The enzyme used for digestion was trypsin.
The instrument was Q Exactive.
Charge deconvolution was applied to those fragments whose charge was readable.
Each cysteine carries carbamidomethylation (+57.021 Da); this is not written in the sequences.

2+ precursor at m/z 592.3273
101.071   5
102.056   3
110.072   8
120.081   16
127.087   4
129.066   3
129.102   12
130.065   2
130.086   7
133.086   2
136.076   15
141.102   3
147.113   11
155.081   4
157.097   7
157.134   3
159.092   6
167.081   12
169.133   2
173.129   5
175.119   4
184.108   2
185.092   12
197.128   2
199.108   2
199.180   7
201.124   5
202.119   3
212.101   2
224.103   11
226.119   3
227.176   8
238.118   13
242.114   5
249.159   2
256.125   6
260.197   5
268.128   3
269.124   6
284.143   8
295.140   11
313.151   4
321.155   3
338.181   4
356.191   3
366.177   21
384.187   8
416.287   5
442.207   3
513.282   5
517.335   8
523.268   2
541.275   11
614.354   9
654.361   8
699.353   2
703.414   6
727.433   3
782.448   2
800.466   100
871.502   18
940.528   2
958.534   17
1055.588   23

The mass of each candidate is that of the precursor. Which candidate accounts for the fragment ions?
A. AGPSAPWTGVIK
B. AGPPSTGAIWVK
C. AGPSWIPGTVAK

Answer: A (AGPSAPWTGVIK). In terms of matched b and y ions, the counts are 13 for A, 5 for B and 7 for C.

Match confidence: 99%
Peak identities: 101.071 = a2, 127.087 = internal GP-CO, 129.066 = b2, 129.102 = y1-H2O, 130.086 = y1-NH3, 147.113 = y1, 155.081 = internal GP, 157.097 = internal GV, 159.092 = imm(W), 167.081 = internal PS-H2O, 185.092 = internal PS, 224.103 = internal GPS-H2O, 226.119 = b3, 242.114 = internal GPS, 260.197 = y2, 295.140 = b4-H2O, 313.151 = b4, 356.191 = a5, 366.177 = b5-H2O, 384.187 = b5, 416.287 = y4, 442.207 = internal SAPW, 517.335 = y5, 541.275 = internal PWTGV, 654.361 = internal PWTGVI, 703.414 = y6, 782.448 = y7-H2O, 800.466 = y7, 871.502 = y8, 940.528 = y9-H2O, 958.534 = y9, 1055.588 = y10